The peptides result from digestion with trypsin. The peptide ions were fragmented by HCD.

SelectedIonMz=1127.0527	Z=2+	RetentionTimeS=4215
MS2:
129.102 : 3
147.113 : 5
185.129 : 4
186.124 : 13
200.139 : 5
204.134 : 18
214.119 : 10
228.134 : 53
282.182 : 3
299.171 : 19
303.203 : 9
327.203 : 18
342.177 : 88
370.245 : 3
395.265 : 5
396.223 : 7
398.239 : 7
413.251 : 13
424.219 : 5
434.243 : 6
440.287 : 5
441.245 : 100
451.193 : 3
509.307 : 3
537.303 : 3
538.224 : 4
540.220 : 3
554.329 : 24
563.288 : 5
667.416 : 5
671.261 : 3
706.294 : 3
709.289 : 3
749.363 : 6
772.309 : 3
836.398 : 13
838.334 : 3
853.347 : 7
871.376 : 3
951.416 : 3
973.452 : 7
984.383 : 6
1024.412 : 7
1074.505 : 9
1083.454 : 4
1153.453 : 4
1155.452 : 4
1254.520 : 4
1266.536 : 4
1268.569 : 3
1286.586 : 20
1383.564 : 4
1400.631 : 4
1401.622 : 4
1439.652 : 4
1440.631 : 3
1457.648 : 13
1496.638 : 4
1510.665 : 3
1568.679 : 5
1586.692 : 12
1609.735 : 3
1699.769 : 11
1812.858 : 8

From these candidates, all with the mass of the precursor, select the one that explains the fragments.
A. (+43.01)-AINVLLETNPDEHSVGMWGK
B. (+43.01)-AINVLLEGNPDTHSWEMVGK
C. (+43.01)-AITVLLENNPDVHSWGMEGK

(+43.01)-AINVLLEGNPDTHSWEMVGK, labeled B. Matched ions (b and y): 11 for A, 20 for B and 3 for C.

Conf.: 99%
Marked peaks: 129.102 [y1-H2O], 147.113 [y1], 186.124 [y2-H2O], 200.139 [a2], 204.134 [y2], 214.119 [NV internal], 228.134 [b2], 303.203 [y3], 327.203 [INV internal], 342.177 [b3], 413.251 [a4], 424.219 [b4-NH3], 434.243 [y4], 440.287 [INVL internal], 441.245 [b4], 451.193 [PDTH internal], 537.303 [b5-NH3], 538.224 [PDTHS internal], 540.220 [HSWE internal], 554.329 [b5], 563.288 [y5], 667.416 [b6], 749.363 [y6], 836.398 [y7], 973.452 [y8], 1074.505 [y9], 1268.569 [y11-H2O], 1286.586 [y11], 1400.631 [y12], 1440.631 [y13-NH3], 1457.648 [y13], 1568.679 [y14-H2O], 1586.692 [y14], 1699.769 [y15], 1812.858 [y16]